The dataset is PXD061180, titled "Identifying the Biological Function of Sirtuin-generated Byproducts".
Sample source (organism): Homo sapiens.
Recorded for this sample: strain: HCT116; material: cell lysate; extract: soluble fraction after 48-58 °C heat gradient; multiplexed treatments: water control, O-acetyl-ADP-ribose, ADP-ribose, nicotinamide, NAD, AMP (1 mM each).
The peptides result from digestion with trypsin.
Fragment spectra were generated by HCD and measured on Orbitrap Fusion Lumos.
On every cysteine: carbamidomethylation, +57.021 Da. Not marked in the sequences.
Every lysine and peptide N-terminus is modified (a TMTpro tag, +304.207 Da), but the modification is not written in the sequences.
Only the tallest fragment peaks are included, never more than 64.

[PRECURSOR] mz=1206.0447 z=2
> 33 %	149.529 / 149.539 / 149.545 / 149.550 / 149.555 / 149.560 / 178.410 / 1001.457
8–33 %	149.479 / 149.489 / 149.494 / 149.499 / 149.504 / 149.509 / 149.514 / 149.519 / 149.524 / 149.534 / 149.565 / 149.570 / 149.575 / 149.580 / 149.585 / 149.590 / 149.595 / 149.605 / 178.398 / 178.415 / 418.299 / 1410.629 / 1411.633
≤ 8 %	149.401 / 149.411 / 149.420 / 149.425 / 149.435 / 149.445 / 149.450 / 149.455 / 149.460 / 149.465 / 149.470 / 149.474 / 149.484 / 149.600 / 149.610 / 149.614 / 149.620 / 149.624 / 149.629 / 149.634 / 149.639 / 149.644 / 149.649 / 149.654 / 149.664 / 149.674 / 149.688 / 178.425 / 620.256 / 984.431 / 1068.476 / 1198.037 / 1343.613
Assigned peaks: y5 620.256, y9 1001.457, y12 +NID 1343.613, b1 +L 418.299, b6 1068.476, b9 +NID 1410.629, y9-NH3 984.431, b9 isotope 1411.633
Peptide call: LCQCSDNIDPNAVGNCNR [about even]
Measured neutral mass: 2410.075 Da